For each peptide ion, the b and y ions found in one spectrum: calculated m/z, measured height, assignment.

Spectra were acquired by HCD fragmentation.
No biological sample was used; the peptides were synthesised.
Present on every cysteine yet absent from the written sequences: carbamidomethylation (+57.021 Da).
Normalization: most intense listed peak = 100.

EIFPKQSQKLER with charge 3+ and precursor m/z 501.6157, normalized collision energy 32
175.119	9	y1+
209.126	1	y3++
243.134	14	b2+
273.174	2	y4++
304.162	5	y2+
380.719	2	y6++
390.202	1	b3+
417.246	15	y3+
444.749	5	y7++
508.796	30	y8++
543.801	1	b9++
545.341	11	y4+
557.322	100	y9++
600.343	1	b10++
615.350	1	b5+
630.857	43	y10++
664.864	1	b11++
673.399	3	y5+
687.399	1	y11++
743.409	1	b6+
760.431	11	y6+
830.441	1	b7+
888.490	16	y7+
958.499	1	b8+
1016.585	5	y8+
1086.594	1	b9+
1113.637	1	y9+

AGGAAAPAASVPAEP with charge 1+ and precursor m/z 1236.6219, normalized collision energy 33
116.071	2	y1+
186.087	5	b3+
245.113	5	y2+
257.124	26	b4+
328.162	79	b5+
399.199	100	b6+
413.203	51	y4+
496.251	89	b7+
512.271	7	y5+
567.289	87	b8+
638.326	39	b9+
725.358	19	b10+
824.426	9	b11+
838.430	6	y9+

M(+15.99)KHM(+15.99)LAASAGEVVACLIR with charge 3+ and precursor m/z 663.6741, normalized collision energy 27
175.119	16	y1+
288.203	7	y2+
366.215	4	y6++
372.680	7	b6++
401.287	4	y3+
408.199	14	b7++
415.749	4	y7++
451.715	7	b8++
487.233	16	b9++
515.744	17	b10++
544.300	5	y10++
561.318	22	y4+
580.265	70	b11++
629.800	42	b12++
632.355	78	y5+
679.334	8	b13++
714.852	5	b14++
731.423	100	y6+
744.353	6	b6+
815.390	6	b7+
830.492	46	y7+
857.442	6	y16++
959.534	8	y8+
973.459	8	b9+
1016.556	33	y9+
1087.593	21	y10+
1159.523	7	b11+
1174.625	5	y11+
1245.662	4	y12+

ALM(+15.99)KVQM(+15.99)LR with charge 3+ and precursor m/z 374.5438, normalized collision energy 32
175.119	47	y1+
185.128	27	b2+
288.203	22	y2+
331.686	3	y5++
332.164	3	b3+
395.734	46	y6++
435.238	23	y3+
469.252	42	y7++
525.794	4	y8++
563.297	82	y4+
662.365	100	y5+
790.460	26	y6+

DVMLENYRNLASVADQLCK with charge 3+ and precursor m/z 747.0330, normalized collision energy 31
147.113	49	y1+
215.103	100	b2+
307.143	52	y2+
346.143	56	b3+
420.228	22	y3+
548.286	30	y4+
624.806	13	b10++
663.313	37	y5+
734.350	70	y6+
769.393	23	y13++
826.415	30	y14++
890.936	70	y15++
920.451	75	y8+
947.478	85	y16++
991.488	37	y9+
1012.998	57	y17++